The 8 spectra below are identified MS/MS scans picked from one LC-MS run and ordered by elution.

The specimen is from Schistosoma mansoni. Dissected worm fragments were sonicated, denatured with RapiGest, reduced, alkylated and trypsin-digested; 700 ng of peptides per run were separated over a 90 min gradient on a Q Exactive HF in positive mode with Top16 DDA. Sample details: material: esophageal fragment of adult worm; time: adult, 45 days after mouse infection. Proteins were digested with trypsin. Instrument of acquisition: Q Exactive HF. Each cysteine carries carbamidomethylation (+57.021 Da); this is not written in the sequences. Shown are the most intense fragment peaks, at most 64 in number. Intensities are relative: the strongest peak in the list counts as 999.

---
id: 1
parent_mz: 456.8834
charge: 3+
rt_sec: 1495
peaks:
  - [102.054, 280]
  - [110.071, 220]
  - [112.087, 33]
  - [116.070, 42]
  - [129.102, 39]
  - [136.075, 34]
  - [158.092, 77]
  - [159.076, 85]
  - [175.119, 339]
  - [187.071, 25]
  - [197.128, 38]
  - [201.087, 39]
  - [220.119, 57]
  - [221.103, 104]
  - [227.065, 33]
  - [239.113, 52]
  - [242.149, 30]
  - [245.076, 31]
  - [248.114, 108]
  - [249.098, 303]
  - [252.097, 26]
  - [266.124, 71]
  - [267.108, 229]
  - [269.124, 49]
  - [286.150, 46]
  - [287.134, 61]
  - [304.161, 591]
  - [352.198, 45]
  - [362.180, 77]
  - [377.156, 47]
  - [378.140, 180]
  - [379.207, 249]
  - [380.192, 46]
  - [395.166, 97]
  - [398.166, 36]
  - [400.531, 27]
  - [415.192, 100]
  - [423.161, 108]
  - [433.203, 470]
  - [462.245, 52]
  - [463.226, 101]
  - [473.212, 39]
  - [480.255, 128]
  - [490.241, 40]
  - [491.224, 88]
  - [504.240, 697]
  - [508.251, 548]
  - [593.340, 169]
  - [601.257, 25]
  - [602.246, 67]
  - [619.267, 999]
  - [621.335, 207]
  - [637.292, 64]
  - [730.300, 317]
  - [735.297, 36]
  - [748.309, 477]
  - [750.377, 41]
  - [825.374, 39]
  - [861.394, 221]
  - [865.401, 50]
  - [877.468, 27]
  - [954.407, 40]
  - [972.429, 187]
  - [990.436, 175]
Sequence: IQHEIEDAEER
Assignment confidence: 99%
Formula: C56H89N17O23 | Intensity explained: 86% | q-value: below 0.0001 | Order not shown by the fragments: I1-Q2
Matched peaks:
| m/z | ion |
|---|---|
| 619.267 | y5 |
| 504.240 | y4 |
| 304.161 | y2 |
| 508.251 | b4 |
| 748.309 | y6 |
| 433.203 | y3 |
| 175.119 | y1 |
| 730.300 | y6-H2O |
| 249.098 | internal HE-H2O |
| 102.054 | imm E |
| 379.207 | b3 |
| 267.108 | internal HE |
| 861.394 | y7 |
| 110.071 | imm H |
| 621.335 | b5 |
| 972.429 | y8-H2O |
| 990.436 | y8 |
| 593.340 | a5 |
| 480.255 | a4 |
| 415.192 | y3-H2O |
| 395.166 | internal QHE |
| 491.224 | b4-NH3 |
| 159.076 | internal DA-CO |
| 362.180 | b3-NH3 |
| 158.092 | y1-NH3 |
| 266.124 | internal QH |
| 602.246 | y5-NH3 |
| 287.134 | y2-NH3 |
| 239.113 | internal HE-CO |
| 865.401 | b7 |
| 377.156 | internal QHE-H2O |
| 380.192 | internal HEI |
| 286.150 | y2-H2O |
| 750.377 | b6 |
| 490.241 | b4-H2O |
| 201.087 | internal AE |
| 227.065 | internal ED-H2O |
| 112.087 | imm R-NH3 |
| 245.076 | internal ED |
| 242.149 | b2 |
| 187.071 | internal DA |
| 601.257 | y5-H2O |

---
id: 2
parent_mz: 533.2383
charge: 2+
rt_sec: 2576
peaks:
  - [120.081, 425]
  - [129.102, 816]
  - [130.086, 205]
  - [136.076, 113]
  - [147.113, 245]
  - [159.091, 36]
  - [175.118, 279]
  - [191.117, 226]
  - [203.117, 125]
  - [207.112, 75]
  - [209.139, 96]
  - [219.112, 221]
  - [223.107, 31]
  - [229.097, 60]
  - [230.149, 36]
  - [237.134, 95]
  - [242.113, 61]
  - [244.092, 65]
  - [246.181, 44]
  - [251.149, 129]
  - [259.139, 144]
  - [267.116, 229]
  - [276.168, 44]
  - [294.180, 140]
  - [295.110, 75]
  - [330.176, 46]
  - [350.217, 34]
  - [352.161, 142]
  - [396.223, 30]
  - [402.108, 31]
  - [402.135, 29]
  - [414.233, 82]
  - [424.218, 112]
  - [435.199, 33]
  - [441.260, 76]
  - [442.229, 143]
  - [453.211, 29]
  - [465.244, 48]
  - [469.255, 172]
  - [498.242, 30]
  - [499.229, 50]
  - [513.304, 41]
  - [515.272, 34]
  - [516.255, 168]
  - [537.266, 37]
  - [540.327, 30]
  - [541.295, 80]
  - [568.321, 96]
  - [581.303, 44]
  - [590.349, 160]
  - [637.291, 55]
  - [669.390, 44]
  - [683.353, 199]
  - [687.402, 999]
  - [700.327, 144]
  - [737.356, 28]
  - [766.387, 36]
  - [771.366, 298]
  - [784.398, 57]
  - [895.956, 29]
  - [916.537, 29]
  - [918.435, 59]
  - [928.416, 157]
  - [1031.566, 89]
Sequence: M[Oxidation]FAYNEFK
Assignment confidence: 99%
Formula: C50H68N10O14S | Intensity explained: 35% | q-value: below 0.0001 | Organism: Schistosoma mansoni | Order not shown by the fragments: N5-E6
Matched peaks:
| m/z | ion |
|---|---|
| 129.102 | y1-H2O |
| 120.081 | imm F |
| 771.366 | y6 |
| 147.113 | y1 |
| 267.116 | a2 |
| 130.086 | y1-NH3 |
| 700.327 | y5 |
| 294.180 | y2 |
| 136.076 | imm Y |
| 295.110 | b2 |
| 918.435 | y7 |
| 276.168 | y2-H2O |
| 537.266 | y4 |
Likely co-fragmented peptide: AFLHVDTKPGSSLVK [z=3] - b2 219.112, y2 246.181, b4 469.255, b5 568.321, y6 590.349, b6 683.353, y7 687.402, b7 784.398, y10 1031.566

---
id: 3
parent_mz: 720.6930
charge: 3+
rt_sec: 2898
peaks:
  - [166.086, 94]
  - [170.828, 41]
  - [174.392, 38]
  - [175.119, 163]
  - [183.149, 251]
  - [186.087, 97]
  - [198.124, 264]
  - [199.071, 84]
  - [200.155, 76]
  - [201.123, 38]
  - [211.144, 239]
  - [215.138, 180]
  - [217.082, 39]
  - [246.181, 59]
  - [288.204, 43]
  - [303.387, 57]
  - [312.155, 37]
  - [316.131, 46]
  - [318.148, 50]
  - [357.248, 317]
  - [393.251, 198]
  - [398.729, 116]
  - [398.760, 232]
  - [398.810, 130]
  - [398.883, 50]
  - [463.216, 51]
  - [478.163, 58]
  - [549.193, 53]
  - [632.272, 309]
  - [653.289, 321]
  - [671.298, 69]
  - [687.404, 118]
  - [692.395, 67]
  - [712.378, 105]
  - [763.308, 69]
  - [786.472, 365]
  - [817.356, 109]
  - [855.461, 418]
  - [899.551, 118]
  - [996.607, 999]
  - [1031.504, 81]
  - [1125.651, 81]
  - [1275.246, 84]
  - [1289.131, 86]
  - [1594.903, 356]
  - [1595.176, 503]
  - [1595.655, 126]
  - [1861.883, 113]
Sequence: VM[Oxidation]AENAMGQSEPLVTTQPIK
Assignment confidence: 90%
Formula: C91H154N24O32S2 | Intensity explained: 32% | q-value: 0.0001 | Order not shown by the fragments: V1-A3, E4-A6, G8-S10, T15-Q17, P18-K20
Matched peaks:
| m/z | ion |
|---|---|
| 996.607 | y9 |
| 786.472 | y7 |
| 357.248 | y3 |
| 632.272 | b6 |
| 899.551 | y8 |
| 687.404 | y6 |
| 1125.651 | y10 |
| 763.308 | b7 |
| 318.148 | b3 |

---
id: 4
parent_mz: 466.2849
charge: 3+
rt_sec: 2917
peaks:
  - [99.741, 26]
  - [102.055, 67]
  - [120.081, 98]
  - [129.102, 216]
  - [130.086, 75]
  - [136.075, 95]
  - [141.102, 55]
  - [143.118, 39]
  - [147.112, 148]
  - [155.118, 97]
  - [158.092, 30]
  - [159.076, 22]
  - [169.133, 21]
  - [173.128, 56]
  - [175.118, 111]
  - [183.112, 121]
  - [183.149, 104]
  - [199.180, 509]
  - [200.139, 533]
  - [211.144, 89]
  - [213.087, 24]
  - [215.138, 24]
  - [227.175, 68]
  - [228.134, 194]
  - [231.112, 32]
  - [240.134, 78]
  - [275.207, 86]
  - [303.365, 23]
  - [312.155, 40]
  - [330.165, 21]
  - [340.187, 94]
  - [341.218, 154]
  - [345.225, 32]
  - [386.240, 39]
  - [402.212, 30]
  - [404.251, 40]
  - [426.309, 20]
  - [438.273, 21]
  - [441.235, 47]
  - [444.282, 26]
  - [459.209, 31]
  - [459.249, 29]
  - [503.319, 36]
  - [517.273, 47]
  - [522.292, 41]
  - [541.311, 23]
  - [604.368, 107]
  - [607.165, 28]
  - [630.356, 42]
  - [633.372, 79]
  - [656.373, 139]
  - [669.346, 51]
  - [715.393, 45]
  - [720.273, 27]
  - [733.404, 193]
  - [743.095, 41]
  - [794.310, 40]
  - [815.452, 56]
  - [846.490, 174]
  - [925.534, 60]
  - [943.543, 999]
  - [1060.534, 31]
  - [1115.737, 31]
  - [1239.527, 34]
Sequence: LINIPLETVEKK
Assignment confidence: 99%
Formula: C64H113N15O19 | Intensity explained: 72% | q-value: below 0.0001 | Organism: Schistosoma mansoni | Order not shown by the fragments: none
Matched peaks:
| m/z | ion |
|---|---|
| 943.543 | y8 |
| 200.139 | internal IN-CO |
| 199.180 | a2 |
| 129.102 | y1-H2O |
| 228.134 | internal IN |
| 733.404 | y6 |
| 846.490 | y7 |
| 341.218 | b3 |
| 147.112 | y1 |
| 604.368 | y5 |
| 183.149 | internal IP-CO |
| 340.187 | internal PLE |
| 211.144 | internal IP |
| 275.207 | y2 |
| 633.372 | y11-H2O^2+ |
| 130.086 | y1-NH3 |
| 227.175 | b2 |
| 102.055 | imm E |
| 925.534 | y8-H2O |
| 669.346 | internal PLETVE |
| 441.235 | internal PLET |
| 715.393 | y6-H2O |
| 312.155 | internal ETV-H2O |
| 404.251 | y3 |
| 386.240 | y3-H2O |
| 503.319 | y4 |
| 459.209 | internal ETVE |
| 330.165 | internal ETV |
| 438.273 | internal INIP |

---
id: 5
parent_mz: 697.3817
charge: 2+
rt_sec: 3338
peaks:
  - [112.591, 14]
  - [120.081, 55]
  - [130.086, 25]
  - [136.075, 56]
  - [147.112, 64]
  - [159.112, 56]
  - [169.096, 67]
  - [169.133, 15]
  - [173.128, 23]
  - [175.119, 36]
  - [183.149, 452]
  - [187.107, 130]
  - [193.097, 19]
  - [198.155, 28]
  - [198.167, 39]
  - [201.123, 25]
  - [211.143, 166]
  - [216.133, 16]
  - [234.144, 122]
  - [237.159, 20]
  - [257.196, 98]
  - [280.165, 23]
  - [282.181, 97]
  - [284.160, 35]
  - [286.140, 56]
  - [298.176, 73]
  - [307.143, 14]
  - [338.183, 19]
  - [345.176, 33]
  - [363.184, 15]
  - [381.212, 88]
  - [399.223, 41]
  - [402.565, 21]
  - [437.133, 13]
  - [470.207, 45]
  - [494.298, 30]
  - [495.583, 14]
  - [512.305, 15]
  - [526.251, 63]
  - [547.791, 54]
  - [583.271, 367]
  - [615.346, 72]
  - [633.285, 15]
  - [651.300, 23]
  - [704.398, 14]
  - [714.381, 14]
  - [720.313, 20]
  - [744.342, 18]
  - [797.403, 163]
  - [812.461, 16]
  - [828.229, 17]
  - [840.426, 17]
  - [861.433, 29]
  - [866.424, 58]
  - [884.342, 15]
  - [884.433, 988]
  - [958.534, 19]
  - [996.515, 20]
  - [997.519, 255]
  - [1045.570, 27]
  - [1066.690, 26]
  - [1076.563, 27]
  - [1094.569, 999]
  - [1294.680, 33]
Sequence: VSLPISTIGYESK
Assignment confidence: 99%
Formula: C63H104N14O21 | Intensity explained: 82% | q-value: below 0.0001 | Organism: Schistosoma mansoni | Order not shown by the fragments: T7-I8
Matched peaks:
| m/z | ion |
|---|---|
| 1094.569 | y10 |
| 884.433 | y8 |
| 183.149 | internal LP-CO |
| 583.271 | y5 |
| 997.519 | y9 |
| 211.143 | internal LP |
| 797.403 | y7 |
| 187.107 | b2 |
| 234.144 | y2 |
| 282.181 | b3-H2O |
| 298.176 | internal SLP |
| 169.096 | b2-H2O |
| 147.112 | y1 |
| 526.251 | y4 |
| 866.424 | y8-H2O |
| 159.112 | a2 |
| 136.075 | imm Y |
| 547.791 | y10^2+ |
| 399.223 | internal PIST |
| 1294.680 | y12 |
| 345.176 | y3-H2O |
| 1076.563 | y10-H2O |
| 201.123 | internal SL |
| 130.086 | y1-NH3 |
| 173.128 | internal SL-CO |
| 280.165 | internal SLP-H2O |
| 216.133 | y2-H2O |
| 363.184 | y3 |
| 512.305 | internal PISTI |

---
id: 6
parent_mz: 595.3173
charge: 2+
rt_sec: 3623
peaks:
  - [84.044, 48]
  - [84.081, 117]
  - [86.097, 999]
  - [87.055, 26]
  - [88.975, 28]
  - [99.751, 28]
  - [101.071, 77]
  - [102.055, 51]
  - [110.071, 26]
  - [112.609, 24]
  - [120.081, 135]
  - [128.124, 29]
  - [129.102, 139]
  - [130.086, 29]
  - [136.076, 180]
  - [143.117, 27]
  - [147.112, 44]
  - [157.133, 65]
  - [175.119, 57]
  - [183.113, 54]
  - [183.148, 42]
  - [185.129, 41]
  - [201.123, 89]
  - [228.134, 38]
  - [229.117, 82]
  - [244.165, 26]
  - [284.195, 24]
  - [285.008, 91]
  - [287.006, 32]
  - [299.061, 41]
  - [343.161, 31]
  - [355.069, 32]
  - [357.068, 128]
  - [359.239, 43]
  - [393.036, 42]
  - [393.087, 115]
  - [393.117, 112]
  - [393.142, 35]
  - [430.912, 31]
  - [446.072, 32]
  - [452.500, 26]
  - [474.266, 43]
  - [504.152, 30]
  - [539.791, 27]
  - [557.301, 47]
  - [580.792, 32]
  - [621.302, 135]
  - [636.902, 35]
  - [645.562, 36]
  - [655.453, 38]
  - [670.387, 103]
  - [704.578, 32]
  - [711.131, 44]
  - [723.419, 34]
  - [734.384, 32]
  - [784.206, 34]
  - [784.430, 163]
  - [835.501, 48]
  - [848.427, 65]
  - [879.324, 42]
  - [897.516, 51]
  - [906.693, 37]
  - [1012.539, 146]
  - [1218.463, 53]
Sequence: IDINIM[Oxidation]DALR
Assignment confidence: 99%
Formula: C50H88N14O17S | Intensity explained: 46% | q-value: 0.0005 | Organism: Schistosoma mansoni | Order not shown by the fragments: I1-D2, A8-L9
Matched peaks:
| m/z | ion |
|---|---|
| 86.097 | imm L/I |
| 784.430 | y7-CH4SO |
| 1012.539 | y9-CH4SO |
| 621.302 | y5 |
| 670.387 | y6-CH4SO |
| 201.123 | a2 |
| 229.117 | b2 |
| 848.427 | y7 |
| 175.119 | y1 |
| 897.516 | y8-CH4SO |
| 557.301 | y5-CH4SO |
| 474.266 | y4 |
| 359.239 | y3 |
| 734.384 | y6 |
| 343.161 | internal DIN |
| 87.055 | imm N |

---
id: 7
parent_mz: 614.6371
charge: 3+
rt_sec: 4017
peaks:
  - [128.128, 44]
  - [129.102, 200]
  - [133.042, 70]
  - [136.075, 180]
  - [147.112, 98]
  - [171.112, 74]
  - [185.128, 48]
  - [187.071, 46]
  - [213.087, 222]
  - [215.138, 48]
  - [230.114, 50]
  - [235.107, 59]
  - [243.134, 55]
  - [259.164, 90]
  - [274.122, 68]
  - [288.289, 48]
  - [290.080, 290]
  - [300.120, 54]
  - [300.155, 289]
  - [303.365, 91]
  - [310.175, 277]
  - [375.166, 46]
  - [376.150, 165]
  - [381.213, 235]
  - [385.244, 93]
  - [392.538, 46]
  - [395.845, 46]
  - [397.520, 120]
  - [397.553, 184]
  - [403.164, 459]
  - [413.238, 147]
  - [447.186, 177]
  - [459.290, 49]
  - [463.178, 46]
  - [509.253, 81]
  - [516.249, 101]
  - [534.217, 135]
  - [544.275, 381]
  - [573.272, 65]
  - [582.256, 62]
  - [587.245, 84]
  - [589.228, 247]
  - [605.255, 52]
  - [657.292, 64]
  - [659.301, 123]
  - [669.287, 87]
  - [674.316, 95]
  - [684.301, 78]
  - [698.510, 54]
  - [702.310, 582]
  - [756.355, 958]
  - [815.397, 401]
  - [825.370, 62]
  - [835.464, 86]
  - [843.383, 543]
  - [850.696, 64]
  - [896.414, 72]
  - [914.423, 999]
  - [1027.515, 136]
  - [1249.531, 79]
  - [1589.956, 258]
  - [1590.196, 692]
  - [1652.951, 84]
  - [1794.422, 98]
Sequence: LGEICELIASPDYAYK
Assignment confidence: 99%
Formula: C83H128N18O27S | Intensity explained: 72% | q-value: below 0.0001 | Order not shown by the fragments: L1-G2
Matched peaks:
| m/z | ion |
|---|---|
| 914.423 | y8 |
| 756.355 | y6 |
| 702.310 | b6 |
| 843.383 | y7 |
| 403.164 | internal EIC |
| 815.397 | b7 |
| 544.275 | y4 |
| 290.080 | internal CE |
| 300.155 | b3 |
| 310.175 | y2 |
| 381.213 | y3 |
| 213.087 | internal PD |
| 129.102 | y1-H2O |
| 136.075 | imm Y |
| 447.186 | internal PDYA |
| 376.150 | internal PDY |
| 413.238 | b4 |
| 1027.515 | y9 |
| 659.301 | y5 |
| 516.249 | internal ICEL |
| 147.112 | y1 |
| 674.316 | a6 |
| 385.244 | a4 |
| 684.301 | b6-H2O |
| 171.112 | b2 |
| 896.414 | y8-H2O |
| 133.042 | imm C(cam) |
| 274.122 | internal IC |
| 573.272 | b5 |
| 825.370 | y7-H2O |
| 235.107 | internal YA |
| 243.134 | internal EI |
| 300.120 | internal SPD |
| 215.138 | internal EI-CO |
| 185.128 | internal IA |
| 187.071 | internal GE |
| 463.178 | internal SPDY |

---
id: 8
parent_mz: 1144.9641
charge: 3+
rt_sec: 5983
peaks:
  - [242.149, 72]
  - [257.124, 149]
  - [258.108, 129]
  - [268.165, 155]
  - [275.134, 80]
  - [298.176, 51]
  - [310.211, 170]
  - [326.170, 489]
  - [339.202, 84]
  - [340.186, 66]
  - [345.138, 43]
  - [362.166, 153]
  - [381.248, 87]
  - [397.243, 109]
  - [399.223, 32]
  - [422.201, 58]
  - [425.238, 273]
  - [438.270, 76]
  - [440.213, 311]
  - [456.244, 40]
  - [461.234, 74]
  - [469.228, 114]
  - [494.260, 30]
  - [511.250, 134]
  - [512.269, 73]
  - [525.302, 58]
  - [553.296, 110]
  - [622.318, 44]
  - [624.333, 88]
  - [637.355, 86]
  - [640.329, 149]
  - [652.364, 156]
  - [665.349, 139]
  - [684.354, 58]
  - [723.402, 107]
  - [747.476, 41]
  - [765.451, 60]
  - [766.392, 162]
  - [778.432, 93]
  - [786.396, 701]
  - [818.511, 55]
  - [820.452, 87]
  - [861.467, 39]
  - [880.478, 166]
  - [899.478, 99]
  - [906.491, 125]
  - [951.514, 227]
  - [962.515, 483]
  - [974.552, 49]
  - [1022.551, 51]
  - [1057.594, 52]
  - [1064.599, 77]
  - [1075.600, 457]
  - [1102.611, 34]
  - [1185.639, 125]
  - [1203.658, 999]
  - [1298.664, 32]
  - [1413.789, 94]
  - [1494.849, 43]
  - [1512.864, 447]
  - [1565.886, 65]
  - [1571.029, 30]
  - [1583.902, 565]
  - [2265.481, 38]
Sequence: TPVPIEEPVIQPLVAPVAGDIVLDAIPEVVSQQ
Assignment confidence: 90%
Formula: C157H258N36O49 | Intensity explained: 78% | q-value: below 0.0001 | Organism: Schistosoma mansoni | Order not shown by the fragments: T1-V3, P4-E6, P8-V9, P12-L13, P16-A25, P27-V29
Matched peaks:
| m/z | ion |
|---|---|
| 1203.658 | b11 |
| 786.396 | y7 |
| 1583.902 | b15 |
| 326.170 | internal EPV |
| 962.515 | b9 |
| 1075.600 | b10 |
| 1512.864 | b14 |
| 440.213 | internal PVAGD |
| 425.238 | internal PEVV |
| 310.211 | internal VPI |
| 766.392 | b7 |
| 268.165 | internal VAP |
| 362.166 | y3 |
| 640.329 | internal PEVVSQ |
| 257.124 | y2-H2O |
| 665.349 | internal PVPIEE |
| 258.108 | y2-NH3 |
| 1185.639 | b11-H2O |
| 469.228 | internal PIEE |
| 553.296 | internal PVAGDI |
| 899.478 | y8 |
| 1413.789 | b13 |
| 381.248 | internal PLVA |
| 637.355 | b6 |
| 339.202 | internal IQP |
| 275.134 | y2 |
| 438.270 | internal PVIQ |
| 461.234 | y4 |
| 512.269 | internal PEVVS |
| 242.149 | internal IQ |
| 340.186 | internal PIE |
| 1565.886 | b15-H2O |
| 1057.594 | b10-H2O |
| 298.176 | b3 |
| 345.138 | y3-NH3 |
| 1494.849 | b14-H2O |
| 399.223 | internal VLDA |